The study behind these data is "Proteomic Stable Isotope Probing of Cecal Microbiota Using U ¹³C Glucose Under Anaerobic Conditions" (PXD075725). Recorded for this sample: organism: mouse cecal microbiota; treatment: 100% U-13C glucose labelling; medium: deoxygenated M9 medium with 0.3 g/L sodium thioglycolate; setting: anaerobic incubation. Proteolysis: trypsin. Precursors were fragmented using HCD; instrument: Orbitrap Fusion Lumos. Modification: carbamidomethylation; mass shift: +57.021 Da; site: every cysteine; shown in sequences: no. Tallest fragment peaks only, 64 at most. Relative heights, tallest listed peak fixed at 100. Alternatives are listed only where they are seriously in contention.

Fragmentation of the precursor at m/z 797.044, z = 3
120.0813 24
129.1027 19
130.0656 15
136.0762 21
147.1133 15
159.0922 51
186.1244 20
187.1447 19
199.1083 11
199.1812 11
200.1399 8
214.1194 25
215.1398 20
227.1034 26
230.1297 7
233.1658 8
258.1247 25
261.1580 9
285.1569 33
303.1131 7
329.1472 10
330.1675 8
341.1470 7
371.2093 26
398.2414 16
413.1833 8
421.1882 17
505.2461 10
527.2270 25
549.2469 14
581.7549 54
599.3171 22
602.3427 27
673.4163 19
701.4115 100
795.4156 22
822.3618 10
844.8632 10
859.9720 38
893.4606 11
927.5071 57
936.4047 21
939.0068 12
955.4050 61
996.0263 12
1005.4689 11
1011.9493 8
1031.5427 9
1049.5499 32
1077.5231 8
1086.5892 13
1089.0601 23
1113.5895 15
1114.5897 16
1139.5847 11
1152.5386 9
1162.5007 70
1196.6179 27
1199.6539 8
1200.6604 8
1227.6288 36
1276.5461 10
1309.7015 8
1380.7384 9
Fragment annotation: y1 = 147.1133, y2 = 261.1580, y3 = 421.1882, y4 = 549.2469, y6 = 822.3618, y7 = 936.4047, y9 = 1162.5007, y9++ = 581.7549, y10 = 1276.5461, y13++ = 844.8632, b6 = 602.3427, b7 = 701.4115, b9 = 927.5071, b10 = 1113.5895, b11 = 1227.6288, y1-H2O = 129.1027, a7 = 673.4163, internal PE-CO = 199.1083, internal PE = 227.1034, internal NPE = 341.1470, internal PEW = 413.1833, internal PEWN = 527.2270, immonium F = 120.0813, immonium W = 159.0922, b10 13C = 1114.5897
Top hit: RGVAAFVPEWNPENCIQCNK
Assignment confidence: near certain, 99%
Mods: only the fixed ones | Explained intensity: 51% | Measured neutral mass: 2388.110 Da